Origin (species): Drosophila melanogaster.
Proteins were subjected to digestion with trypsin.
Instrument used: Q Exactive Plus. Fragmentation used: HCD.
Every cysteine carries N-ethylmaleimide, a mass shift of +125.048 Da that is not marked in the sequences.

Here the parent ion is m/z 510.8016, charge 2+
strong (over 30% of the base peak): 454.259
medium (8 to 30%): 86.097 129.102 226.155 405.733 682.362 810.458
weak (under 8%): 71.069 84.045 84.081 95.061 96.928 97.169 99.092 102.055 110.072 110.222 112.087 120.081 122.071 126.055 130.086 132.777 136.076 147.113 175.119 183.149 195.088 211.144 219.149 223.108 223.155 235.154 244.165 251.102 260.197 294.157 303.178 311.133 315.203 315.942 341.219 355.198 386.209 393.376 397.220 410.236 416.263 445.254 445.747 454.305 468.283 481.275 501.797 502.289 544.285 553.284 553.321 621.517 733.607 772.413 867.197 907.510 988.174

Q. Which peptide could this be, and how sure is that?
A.
1) IPKEHIQR (0.99)

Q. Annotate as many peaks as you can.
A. y7^2 454.26, imm L/I 86.10, y6^2 405.73, y5 682.36, y6 810.46, int. PK 226.16, y1 175.12, y4 553.32, imm K-17 84.08, a2 183.15, y7 907.51, b2 211.14, precursor-18^2 501.80, precursor-17^2 502.29, imm H 110.07, y2 303.18, int. PKE 355.20, b4 468.28, y7-18^2 445.25, y6-17^2 397.22, y3 416.26, imm E-18 84.05, imm R-17 112.09, y7-17^2 445.75, imm E 102.06

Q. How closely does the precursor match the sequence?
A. The m/z should be 510.8011 in theory, so the error is +1.0 ppm.